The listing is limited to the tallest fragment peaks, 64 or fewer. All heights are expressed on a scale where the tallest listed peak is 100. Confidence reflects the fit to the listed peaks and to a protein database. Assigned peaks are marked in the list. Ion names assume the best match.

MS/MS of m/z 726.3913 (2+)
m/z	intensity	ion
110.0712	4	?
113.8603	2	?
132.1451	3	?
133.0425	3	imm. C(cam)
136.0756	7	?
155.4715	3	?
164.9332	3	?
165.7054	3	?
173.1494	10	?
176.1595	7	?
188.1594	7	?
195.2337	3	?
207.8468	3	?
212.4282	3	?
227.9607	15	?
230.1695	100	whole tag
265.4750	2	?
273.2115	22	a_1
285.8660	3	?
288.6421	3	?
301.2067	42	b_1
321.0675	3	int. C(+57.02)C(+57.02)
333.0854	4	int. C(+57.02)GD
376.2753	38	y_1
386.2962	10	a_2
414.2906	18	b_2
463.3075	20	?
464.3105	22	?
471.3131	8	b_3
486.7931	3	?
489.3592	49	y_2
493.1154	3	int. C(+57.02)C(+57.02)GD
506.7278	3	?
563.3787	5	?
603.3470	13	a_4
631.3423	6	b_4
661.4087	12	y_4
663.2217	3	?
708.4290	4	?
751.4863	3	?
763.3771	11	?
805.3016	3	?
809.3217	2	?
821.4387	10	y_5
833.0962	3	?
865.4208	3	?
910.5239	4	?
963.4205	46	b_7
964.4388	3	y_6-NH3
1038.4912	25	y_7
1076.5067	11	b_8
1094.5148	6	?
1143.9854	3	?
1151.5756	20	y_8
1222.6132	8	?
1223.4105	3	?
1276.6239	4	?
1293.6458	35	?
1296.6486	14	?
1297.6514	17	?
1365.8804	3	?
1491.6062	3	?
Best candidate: (+229.16)-ALGC(+57.02)C(+57.02)GDLK(+229.16) (prob. 0.99)
Elemental formula: C55[13C]8H108N14[15N]2O18S2 | Theoretical neutral mass: 1450.7678 Da | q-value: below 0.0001 | Neutral mass: 1450.768 Da | Order not fixed by the main ion series: G6-D7

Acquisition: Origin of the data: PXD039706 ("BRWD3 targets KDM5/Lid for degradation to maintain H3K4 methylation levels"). The analysed material came from Drosophila melanogaster. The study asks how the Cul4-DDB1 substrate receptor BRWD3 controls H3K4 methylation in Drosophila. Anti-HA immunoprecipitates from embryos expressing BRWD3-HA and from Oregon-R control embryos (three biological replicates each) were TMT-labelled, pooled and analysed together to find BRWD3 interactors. The sample: material: embryos; time: 18-24 h after egg laying; extract: anti-HA immunoprecipitation; mixed conditions: BRWD3-HA IP and Oregon-R control IP, 3 replicates each. Enzyme used for proteolysis: trypsin. These are HCD spectra acquired on Orbitrap Fusion.